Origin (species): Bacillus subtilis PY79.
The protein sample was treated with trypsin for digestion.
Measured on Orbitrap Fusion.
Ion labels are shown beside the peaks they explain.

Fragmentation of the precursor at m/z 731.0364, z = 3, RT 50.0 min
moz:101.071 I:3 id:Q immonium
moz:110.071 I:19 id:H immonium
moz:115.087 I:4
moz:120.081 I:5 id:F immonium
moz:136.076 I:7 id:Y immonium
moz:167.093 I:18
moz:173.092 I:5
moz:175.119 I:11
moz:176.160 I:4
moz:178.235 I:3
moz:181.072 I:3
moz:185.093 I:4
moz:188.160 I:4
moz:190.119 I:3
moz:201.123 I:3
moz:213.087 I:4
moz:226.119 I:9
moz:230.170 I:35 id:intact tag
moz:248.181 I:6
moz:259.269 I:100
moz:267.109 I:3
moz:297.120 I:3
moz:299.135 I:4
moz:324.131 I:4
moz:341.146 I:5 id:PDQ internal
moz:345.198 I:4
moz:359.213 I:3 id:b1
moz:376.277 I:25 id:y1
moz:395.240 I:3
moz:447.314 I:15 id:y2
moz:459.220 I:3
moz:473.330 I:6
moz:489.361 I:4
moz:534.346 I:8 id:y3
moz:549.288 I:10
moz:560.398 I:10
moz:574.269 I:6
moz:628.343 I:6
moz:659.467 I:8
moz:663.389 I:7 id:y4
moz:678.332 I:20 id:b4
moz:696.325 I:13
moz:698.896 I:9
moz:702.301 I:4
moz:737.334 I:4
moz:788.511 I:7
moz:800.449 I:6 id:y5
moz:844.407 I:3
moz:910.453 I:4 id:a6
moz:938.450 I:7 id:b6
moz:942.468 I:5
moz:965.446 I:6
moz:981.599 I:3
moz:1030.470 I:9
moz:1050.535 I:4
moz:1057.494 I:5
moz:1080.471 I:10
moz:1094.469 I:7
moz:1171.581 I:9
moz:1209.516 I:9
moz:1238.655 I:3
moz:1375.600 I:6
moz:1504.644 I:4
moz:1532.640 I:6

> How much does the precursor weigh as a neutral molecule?
2190.087 Da; that is (m/z − 1.00728) times 3.

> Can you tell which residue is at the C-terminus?
Lysine, written K.

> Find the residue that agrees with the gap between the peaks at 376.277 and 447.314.
gap=71.037; residue=alanine (A); residue mass=71.037

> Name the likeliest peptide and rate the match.
[+229.1629]-EFGDPYPDQLHESAK[+229.1629], very strong, 99%